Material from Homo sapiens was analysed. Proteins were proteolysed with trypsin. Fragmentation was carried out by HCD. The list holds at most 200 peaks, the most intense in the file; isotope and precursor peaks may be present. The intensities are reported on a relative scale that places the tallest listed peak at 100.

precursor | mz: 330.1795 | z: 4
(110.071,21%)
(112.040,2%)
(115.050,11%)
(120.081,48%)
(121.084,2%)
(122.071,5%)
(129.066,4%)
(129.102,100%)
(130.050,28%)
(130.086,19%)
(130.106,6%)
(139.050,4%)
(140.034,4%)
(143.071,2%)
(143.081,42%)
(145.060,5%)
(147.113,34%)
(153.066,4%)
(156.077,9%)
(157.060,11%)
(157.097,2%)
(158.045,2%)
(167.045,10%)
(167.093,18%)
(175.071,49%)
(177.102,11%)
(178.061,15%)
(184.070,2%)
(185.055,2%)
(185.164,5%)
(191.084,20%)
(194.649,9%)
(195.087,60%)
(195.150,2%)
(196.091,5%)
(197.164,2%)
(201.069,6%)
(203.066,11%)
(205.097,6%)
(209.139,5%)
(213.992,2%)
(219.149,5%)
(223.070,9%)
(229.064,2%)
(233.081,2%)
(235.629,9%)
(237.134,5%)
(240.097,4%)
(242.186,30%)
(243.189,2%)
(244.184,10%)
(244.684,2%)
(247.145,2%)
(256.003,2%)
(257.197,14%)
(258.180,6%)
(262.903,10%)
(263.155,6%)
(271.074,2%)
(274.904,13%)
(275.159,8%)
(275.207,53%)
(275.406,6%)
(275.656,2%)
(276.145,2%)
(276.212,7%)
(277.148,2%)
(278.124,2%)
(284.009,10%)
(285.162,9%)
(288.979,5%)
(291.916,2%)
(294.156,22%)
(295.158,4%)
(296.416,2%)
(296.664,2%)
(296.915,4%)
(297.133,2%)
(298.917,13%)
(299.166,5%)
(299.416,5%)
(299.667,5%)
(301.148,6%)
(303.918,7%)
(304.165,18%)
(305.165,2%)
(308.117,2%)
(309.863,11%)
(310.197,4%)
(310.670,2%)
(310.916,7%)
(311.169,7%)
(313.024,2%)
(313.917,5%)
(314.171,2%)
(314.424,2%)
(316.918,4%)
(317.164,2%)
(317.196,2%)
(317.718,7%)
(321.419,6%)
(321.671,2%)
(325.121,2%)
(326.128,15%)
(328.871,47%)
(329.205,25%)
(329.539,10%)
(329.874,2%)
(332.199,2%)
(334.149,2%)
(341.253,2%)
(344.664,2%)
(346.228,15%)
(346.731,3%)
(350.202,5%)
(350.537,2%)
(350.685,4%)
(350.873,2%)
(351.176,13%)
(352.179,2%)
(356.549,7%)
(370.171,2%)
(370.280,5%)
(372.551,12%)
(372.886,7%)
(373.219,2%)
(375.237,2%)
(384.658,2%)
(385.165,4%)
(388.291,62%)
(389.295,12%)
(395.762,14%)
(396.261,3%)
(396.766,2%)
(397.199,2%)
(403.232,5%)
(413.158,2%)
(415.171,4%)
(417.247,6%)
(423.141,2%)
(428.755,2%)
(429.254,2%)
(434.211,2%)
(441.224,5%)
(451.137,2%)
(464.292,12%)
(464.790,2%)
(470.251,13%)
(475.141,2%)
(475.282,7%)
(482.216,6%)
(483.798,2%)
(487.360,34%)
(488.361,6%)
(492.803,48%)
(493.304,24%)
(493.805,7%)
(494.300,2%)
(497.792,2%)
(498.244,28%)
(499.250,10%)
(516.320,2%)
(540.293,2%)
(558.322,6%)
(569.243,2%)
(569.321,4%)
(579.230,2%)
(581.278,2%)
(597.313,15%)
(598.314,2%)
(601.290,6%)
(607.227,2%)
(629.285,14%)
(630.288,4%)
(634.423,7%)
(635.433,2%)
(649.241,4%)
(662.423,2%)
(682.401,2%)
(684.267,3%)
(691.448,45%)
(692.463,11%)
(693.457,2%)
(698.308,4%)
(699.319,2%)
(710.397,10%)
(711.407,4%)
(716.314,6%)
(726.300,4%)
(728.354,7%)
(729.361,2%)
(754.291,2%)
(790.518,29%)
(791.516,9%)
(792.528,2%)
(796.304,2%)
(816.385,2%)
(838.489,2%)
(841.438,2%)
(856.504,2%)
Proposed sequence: DSMGHVGFVIKK
Estimated probability: 0.99
Bond coverage: 10 of 11
Species: Homo sapiens
Observed mass: 1316.689 Da
Residues the ladder does not order: D1-S2
Annotation:
ion	m/z
imm H	110.071
imm F	120.081
imm F isotope	121.084
y_1-H2O	129.102
y_1-NH3	130.086
y_1-H2O isotope	130.106
y_1	147.113
internal VG	157.097
internal GH-CO	167.093
a_2	175.071
internal GF-CO	177.102
b_2-H2O	185.055
y_3++	194.649
internal GH	195.087
y_3++ isotope	195.150
internal GH isotope	196.091
b_2	203.066
internal GF	205.097
internal HV-CO	209.139
internal FV-CO	219.149
internal HV	237.134
internal IK	242.186
internal IK isotope	243.189
y_4++	244.184
y_4++ isotope	244.684
internal FV	247.145
y_2-H2O	257.197
y_2-NH3	258.180
y_2	275.207
internal GHV	294.156
internal GHV isotope	295.158
internal VGF	304.165
y_8+++	309.863
y_8+++ isotope	310.197
y_5++	317.718
internal MGH	326.128
internal VIK	341.253
y_6++	346.228
y_6++ isotope	346.731
internal GHVG	351.176
internal GHVG isotope	352.179
y_3-H2O	370.280
y_10+++	372.551
y_10+++ isotope	372.886
y_10+++ 2nd isotope	373.219
y_3	388.291
y_3 isotope	389.295
y_7++	395.762
y_7++ isotope	396.261
y_7++ 2nd isotope	396.766
internal VGFV	403.232
internal SMGH	413.158
internal GFVI	417.247
internal HVGF	441.224
y_8++	464.292
y_8++ isotope	464.790
y_4	487.360
y_4 isotope	488.361
y_9++	492.803
y_9++ isotope	493.304
y_9++ 2nd isotope	493.805
y_10++	558.322
y_5	634.423
y_5 isotope	635.433
y_6	691.448
y_7	790.518
y_7 isotope	791.516